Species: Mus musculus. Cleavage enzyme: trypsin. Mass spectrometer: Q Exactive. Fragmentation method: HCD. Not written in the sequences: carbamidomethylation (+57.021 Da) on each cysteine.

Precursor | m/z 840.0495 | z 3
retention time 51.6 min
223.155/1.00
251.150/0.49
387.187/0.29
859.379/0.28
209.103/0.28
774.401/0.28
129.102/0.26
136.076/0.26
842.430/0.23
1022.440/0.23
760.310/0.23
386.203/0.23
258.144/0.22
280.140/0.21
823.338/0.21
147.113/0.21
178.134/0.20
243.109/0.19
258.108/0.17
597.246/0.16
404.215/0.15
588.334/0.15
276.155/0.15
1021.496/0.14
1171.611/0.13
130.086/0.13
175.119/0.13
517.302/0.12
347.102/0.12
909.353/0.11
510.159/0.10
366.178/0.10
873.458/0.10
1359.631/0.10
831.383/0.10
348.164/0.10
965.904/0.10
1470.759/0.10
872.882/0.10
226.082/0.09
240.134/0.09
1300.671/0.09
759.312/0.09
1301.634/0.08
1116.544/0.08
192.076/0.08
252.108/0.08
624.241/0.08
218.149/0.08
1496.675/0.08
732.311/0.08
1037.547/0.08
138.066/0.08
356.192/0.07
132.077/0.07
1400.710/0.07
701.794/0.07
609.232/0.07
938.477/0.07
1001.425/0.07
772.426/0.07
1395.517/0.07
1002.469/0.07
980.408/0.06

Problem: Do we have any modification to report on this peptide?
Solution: The answer is no.

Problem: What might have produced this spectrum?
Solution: HIDCAYVYHNENEVGEAIQEK
Probability: 99%

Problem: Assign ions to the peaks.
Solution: {"a2": 223.155, "b2": 251.150, "y3-NH3": 387.187, "b7": 859.379, "y7": 774.401, "y1-H2O": 129.102, "immonium Y": 136.076, "b8": 1022.440, "b6": 760.310, "y3-H2O": 386.203, "y2-H2O": 258.144, "b13²⁺": 823.338, "y1": 147.113, "int. QE": 258.108, "b5": 597.246, "y3": 404.215, "y5": 588.334, "y2": 276.155, "y1-NH3": 130.086, "y4": 517.302, "int. DCA": 347.102, "b3": 366.178, "y8": 873.458, "y12": 1359.631, "a7": 831.383, "b3-H2O": 348.164, "b16²⁺": 965.904, "b14²⁺": 872.882, "y10": 1116.544, "int. HN": 252.108, "y13": 1496.675, "a6": 732.311, "b11²⁺": 701.794, "b17²⁺": 1001.425}

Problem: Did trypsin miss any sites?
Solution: No site was missed.